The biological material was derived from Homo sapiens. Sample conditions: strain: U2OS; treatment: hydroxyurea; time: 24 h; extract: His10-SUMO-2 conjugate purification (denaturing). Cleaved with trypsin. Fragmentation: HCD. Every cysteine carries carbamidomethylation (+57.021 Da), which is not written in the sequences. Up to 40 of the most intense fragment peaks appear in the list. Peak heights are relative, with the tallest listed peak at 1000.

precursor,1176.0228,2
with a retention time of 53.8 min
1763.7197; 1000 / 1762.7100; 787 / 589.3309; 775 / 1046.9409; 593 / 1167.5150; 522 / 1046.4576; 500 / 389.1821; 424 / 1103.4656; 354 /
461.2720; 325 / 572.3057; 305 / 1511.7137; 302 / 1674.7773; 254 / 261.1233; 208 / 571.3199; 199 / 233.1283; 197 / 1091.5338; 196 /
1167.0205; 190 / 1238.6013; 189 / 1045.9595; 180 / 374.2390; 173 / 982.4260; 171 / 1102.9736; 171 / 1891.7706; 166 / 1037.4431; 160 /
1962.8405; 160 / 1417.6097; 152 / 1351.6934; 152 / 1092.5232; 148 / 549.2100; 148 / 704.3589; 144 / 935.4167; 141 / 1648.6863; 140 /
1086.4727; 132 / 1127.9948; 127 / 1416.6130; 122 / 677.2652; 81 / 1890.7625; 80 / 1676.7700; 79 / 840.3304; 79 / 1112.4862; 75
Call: PYQCQYCIFRCADQSNLK - 99%
Modified residues: only the fixed ones | Calculated monoisotopic mass: 2350.0293 Da | Cleavages seen: 14 of 17 | Taxon: Homo sapiens
What each peak is:
1763.7197; 1000 (b13+i) / 1762.7100; 787 (b13) / 589.3309; 775 (y5) / 1046.9409; 593 (?) / 1167.5150; 522 (p-17^2) / 1046.4576; 500 (?) / 389.1821; 424 (b3) / 1103.4656; 354 (b17^2+i) /
461.2720; 325 (y4) / 572.3057; 305 (y5-17) / 1511.7137; 302 (y12) / 1674.7773; 254 (y13) / 261.1233; 208 (b2) / 571.3199; 199 (y5-18) / 233.1283; 197 (a2) / 1091.5338; 196 (y9) /
1167.0205; 190 (p-18^2) / 1238.6013; 189 (y10) / 1045.9595; 180 (y16^2) / 374.2390; 173 (y3) / 982.4260; 171 (?) / 1102.9736; 171 (b17^2) / 1891.7706; 166 (b14+i) / 1037.4431; 160 (y16-17^2) /
1962.8405; 160 (y15) / 1417.6097; 152 (b10+i) / 1351.6934; 152 (y11) / 1092.5232; 148 (?) / 549.2100; 148 (b4) / 704.3589; 144 (y6) / 935.4167; 141 (y8) / 1648.6863; 140 (?) /
1086.4727; 132 (?) / 1127.9948; 127 (?) / 1416.6130; 122 (b10) / 677.2652; 81 (b5) / 1890.7625; 80 (b14) / 1676.7700; 79 (?) / 840.3304; 79 (b6) / 1112.4862; 75 (?)